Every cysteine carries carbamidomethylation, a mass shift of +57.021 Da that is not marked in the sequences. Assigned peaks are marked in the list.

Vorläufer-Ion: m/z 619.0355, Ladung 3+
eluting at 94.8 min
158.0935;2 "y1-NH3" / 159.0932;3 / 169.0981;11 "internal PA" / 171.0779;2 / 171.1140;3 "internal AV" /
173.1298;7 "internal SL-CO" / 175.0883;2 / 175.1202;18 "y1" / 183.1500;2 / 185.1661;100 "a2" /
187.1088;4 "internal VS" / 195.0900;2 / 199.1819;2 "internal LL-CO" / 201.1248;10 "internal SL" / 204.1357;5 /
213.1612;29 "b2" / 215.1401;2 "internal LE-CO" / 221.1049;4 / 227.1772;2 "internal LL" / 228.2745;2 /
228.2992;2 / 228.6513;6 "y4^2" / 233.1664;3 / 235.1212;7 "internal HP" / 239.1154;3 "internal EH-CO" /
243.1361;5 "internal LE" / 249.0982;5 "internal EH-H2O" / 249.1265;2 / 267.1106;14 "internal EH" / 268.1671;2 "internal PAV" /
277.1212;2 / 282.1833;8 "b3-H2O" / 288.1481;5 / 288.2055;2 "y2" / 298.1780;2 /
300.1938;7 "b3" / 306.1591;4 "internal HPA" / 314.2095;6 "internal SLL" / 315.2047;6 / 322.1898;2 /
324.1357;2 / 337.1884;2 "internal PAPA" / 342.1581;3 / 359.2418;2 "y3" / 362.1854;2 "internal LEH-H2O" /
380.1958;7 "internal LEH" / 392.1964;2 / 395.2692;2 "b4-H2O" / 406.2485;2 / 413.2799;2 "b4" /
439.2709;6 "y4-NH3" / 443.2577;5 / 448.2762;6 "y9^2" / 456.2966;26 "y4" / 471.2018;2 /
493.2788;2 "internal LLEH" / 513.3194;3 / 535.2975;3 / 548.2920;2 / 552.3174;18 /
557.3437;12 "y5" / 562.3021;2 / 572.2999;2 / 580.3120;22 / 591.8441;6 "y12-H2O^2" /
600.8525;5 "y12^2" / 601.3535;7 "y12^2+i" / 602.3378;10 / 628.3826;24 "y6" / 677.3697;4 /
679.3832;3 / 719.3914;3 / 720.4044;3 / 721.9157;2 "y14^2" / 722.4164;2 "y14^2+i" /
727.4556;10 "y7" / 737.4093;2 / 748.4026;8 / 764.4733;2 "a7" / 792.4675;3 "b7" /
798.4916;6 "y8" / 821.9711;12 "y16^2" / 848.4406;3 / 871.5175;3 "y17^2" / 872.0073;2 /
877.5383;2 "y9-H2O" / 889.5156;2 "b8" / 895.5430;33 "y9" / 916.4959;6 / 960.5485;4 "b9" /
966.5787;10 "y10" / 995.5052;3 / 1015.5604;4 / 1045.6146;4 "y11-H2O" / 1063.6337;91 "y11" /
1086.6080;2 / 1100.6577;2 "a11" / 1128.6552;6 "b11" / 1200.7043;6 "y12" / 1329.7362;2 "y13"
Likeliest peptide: LVSLLEHPAPAVATPALR (99%)
Mods: none | Chemical formula: C85H143N23O23 | Monoisotopic mass: 1854.0727 Da | Error: +6.4 ppm | Intensity explained: 77% | Cleavages seen: 17 of 17 | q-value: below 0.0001 | Species: Bombyx mori | Observed mass: 1854.085 Da | Order taken from the database: none

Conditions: Species of origin: Bombyx mori. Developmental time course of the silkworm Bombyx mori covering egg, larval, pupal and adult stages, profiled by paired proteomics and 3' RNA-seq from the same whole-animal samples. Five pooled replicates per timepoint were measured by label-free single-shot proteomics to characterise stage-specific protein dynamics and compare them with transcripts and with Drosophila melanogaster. Sample details: material: whole animal; time: egg, freshly laid (white); stage: egg. The digestion used trypsin. The mass spectrometer used was Orbitrap Exploris 480, with HCD as the fragmentation method.